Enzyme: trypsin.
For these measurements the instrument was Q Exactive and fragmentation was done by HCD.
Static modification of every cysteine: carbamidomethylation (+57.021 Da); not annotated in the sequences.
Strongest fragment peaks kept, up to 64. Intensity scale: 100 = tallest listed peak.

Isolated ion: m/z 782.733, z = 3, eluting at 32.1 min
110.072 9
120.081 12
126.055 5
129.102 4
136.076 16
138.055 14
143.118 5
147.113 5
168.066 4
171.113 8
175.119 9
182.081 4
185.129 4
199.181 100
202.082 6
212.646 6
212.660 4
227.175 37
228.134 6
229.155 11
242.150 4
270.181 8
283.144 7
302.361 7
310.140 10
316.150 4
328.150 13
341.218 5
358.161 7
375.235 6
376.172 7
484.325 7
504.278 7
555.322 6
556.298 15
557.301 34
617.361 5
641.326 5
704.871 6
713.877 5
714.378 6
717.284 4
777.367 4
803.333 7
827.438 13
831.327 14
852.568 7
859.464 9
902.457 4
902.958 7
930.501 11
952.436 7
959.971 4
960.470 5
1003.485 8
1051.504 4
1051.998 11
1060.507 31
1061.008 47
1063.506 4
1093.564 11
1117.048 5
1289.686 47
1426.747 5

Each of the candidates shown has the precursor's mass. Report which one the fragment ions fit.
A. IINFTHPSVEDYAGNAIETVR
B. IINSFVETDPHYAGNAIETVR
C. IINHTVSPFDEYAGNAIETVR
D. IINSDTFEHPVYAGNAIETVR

IINSDTFEHPVYAGNAIETVR, candidate D. The counts of b and y ions that match are 12 for A, 13 for B, 12 for C and 17 for D.

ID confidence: 99%
Ions assigned: 175.119 y1, 375.235 y3, 504.278 y4, 617.361 y5, 859.464 y8, 930.501 y9, 1093.564 y10, 1289.686 y12, 1426.747 y13, 713.877 y13++, 902.457 y16++, 959.971 y17++, 1003.485 y18++, 1060.507 y19++, 1117.048 y20++, 227.175 b2, 341.218 b3, 704.871 y13-H2O++, 1051.504 y19-H2O++, 1051.998 y19-NH3++, 199.181 a2, 185.129 int(AI), 202.082 int(NS), 228.134 int(IN), 110.072 immonium H, 120.081 immonium F, 136.076 immonium Y, 714.378 y13++ 13C, 902.958 y16++ 13C, 960.470 y17++ 13C, 1061.008 y19++ 13C